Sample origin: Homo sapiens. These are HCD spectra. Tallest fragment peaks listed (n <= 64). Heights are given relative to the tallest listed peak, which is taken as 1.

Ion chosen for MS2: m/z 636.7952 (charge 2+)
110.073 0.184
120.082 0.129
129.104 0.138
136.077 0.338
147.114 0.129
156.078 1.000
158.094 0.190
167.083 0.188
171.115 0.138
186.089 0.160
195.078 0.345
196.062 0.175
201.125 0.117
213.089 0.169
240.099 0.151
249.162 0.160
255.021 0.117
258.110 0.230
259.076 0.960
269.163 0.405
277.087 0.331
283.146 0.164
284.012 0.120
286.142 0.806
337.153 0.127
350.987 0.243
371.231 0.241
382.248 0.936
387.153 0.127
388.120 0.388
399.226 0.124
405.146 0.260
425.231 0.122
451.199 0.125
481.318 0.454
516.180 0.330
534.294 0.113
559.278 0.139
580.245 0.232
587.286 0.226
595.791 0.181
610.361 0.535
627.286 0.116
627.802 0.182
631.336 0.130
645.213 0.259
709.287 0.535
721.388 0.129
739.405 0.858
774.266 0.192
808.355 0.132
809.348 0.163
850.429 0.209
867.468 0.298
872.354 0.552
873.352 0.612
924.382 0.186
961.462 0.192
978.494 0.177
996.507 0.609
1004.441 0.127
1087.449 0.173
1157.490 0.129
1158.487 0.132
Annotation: imm H at 110.07; y1+ at 156.08; b2-CH4SO+ at 213.09; int EQ-H2O at 240.10; int EQ at 258.11; b2-H2O+ at 259.08; y2+ at 269.16; b2+ at 277.09; y3+ at 382.25; int EQE at 387.15; b3-H2O+ at 388.12; int M[+15.9949]EQ at 405.15; y7-H2O++ at 425.23; y4+ at 481.32; b4-H2O+ at 516.18; y5+ at 610.36; y6-H2O+ at 721.39; y6+ at 739.41; b6-H2O+ at 774.27; y7+ at 867.47; y8-H2O+ at 978.49; y8+ at 996.51; b8+ at 1004.44
Ranked matches:
  EM[+15.9949]EQEEVLIH | very high
Precursor error: +4.3 ppm; Bond coverage: 8 of 9; Taxon: Homo sapiens; Observed mass: 1271.576 Da